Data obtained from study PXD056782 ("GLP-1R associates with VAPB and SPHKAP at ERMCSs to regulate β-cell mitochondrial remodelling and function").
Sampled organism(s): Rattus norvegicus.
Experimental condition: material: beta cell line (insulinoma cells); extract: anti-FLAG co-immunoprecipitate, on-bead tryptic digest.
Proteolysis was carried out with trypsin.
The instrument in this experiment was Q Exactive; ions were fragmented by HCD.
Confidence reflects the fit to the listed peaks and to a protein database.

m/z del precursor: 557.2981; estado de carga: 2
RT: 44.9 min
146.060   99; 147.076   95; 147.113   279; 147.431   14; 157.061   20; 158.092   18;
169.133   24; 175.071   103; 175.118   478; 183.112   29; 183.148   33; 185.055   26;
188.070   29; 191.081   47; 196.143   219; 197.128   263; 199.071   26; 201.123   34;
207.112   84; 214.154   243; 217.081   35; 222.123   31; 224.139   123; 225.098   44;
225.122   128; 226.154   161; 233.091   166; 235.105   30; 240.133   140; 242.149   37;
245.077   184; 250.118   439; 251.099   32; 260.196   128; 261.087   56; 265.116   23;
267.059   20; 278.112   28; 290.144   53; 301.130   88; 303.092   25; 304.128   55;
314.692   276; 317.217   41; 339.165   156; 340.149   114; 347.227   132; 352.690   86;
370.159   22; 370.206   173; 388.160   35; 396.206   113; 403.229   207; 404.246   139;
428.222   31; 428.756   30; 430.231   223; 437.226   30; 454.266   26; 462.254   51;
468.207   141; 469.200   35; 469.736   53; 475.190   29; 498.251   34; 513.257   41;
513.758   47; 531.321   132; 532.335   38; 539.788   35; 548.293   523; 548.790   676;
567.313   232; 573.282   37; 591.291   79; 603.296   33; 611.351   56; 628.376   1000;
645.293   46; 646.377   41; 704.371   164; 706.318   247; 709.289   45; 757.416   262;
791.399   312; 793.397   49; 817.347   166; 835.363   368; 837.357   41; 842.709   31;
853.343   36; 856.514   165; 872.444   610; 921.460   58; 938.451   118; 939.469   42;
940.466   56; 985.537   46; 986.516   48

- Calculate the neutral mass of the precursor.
  The value is 1112.582 Da, the product of (m/z − 1.00728) and 2.

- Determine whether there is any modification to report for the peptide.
  No, nothing to report.

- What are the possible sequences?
  QLDEPKLDR
Match confidence: very high

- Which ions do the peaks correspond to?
  628.376: y5, 548.790: precursor-H2O 2+ 13C, 872.444: y7, 548.293: precursor-H2O 2+, 175.118: y1, 314.692: y5 2+, 757.416: y6, 214.154: a2, 403.229: y3, 245.077: DE internal, 370.206: y6-H2O 2+, 226.154: PK internal, 339.165: b3-H2O, 468.207: b4-H2O, 531.321: y4, 225.122: b2-NH3, 224.139: b2-H2O, 340.149: b3-NH3, 921.460: b8-H2O, 611.351: y5-NH3, 290.144: y2, 985.537: y8, 939.469: b8, 242.149: b2, 217.081: DE-CO internal, 454.266: PKLD internal, 158.092: y1-NH3
Further peaks fit a co-eluting peptide: NYEDEDSLK/2 at m/z 556.74, with 147.113: y1, 260.196: y2, 278.112: b2, 347.227: y3, 462.254: y4, 706.318: y6, 835.363: y7